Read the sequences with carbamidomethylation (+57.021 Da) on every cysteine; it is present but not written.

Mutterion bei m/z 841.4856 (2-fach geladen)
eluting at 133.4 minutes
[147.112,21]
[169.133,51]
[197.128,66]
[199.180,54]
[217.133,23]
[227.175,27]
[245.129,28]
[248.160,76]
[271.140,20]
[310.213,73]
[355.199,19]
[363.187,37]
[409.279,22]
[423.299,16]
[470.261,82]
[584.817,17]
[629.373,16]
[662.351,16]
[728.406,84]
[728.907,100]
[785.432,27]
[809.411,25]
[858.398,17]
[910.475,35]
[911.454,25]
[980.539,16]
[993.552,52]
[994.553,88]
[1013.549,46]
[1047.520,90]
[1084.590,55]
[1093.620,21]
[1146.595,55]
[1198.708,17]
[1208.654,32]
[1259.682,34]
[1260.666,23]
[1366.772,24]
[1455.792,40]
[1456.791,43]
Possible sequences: {"LLPVLVHTFWIDTK": 0.99}
Modifications: none
Theoretical neutral mass: 1680.9603 Da
Explained intensity: 52%
Bonds covered: 10 of 13
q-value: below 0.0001
Protein match: Metaxin-1 (MTX1, Q13505)
Position in protein: 253-266
Order taken from the database: P3-V4, W10-I11
Peak assignments:
* 147.11 = y1
* 199.18 = a2
* 227.18 = b2
* 248.16 = y2
* 310.21 = LPV internal
* 363.19 = y3
* 409.28 = PVLV internal
* 423.30 = b4
* 662.35 = y5
* 728.41 = y12^2
* 728.91 = y12^2 iso1
* 809.41 = y6
* 910.48 = y7
* 1047.52 = y8
* 1146.60 = y9
* 1259.68 = y10
* 1455.79 = y12
* 1456.79 = y12 iso1

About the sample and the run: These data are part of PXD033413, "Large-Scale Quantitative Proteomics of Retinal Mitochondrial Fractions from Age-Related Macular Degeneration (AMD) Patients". Derived from Homo sapiens. Sample conditions: material: retinal pigment epithelium, organelle-enriched fraction; clinical group: early AMD (Minnesota Grading System stage 2). Cleavage enzyme: trypsin. Spectrometer: Orbitrap Fusion Lumos.